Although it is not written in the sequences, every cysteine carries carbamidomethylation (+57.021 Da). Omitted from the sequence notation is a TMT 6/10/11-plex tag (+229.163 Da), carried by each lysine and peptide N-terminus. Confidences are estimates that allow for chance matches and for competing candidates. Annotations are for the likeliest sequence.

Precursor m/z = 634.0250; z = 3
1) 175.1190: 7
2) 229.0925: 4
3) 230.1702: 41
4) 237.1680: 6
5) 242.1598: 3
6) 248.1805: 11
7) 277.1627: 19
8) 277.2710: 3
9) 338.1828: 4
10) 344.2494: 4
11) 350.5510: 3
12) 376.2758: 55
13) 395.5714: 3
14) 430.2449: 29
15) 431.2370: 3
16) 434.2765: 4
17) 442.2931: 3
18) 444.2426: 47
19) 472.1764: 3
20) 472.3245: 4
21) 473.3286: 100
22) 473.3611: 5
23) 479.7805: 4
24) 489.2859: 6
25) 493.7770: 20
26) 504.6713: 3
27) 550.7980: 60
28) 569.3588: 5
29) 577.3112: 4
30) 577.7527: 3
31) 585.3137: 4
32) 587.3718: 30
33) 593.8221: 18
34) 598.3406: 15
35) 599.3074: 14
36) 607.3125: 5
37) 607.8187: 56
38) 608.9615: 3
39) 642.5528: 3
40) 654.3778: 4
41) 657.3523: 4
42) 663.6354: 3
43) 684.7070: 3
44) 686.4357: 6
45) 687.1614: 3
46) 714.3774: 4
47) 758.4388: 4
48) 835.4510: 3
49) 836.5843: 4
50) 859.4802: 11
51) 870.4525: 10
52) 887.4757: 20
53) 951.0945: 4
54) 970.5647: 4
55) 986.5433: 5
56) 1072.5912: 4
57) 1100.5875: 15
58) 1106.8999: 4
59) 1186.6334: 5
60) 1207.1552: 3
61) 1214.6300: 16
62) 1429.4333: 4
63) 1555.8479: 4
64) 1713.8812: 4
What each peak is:
y1 +K	376.2758
y2 +P	473.3286
y2(2+)	237.1680
y3 +N	587.3718
y4 +V	686.4357
b5	758.4388
b6 +E	887.4757
b6(2+)	444.2426
b7 +V	986.5433
b7(2+)	493.7770
b8 +N	1100.5875
b8(2+)	550.7980
b9 +N	1214.6300
b9(2+)	607.8187
b10(2+) +V	657.3523
b11(2+) +N	714.3774
y3-H2O	569.3588
b4-NH3	654.3778
b6-NH3	870.4525
b9-NH3(2+)	599.3074
a6	859.4802
a8	1072.5912
a9	1186.6334
internal NN	229.0925
whole tag	230.1702
Rank 1: RPSTSEVNNVNPK [near certain]
Modifications: only the fixed ones
Chemical formula: C75[13C]8H140N22[15N]2O26
Calculated monoisotopic mass: 1899.0580 Da
Error: -2.5 ppm
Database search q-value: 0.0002
Organism: Homo sapiens
Order not shown by the fragments: R1-S5

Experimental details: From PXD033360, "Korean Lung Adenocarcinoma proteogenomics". The sample was taken from Homo sapiens. Conditions of this sample: material: lung tissue; clinical group: never-smoker lung adenocarcinoma without EGFR or ALK alteration; extract: tryptic peptides, high-pH reversed-phase fraction, global proteome; fraction: 13. The protease used was trypsin. Spectra were recorded on Q Exactive using HCD fragmentation.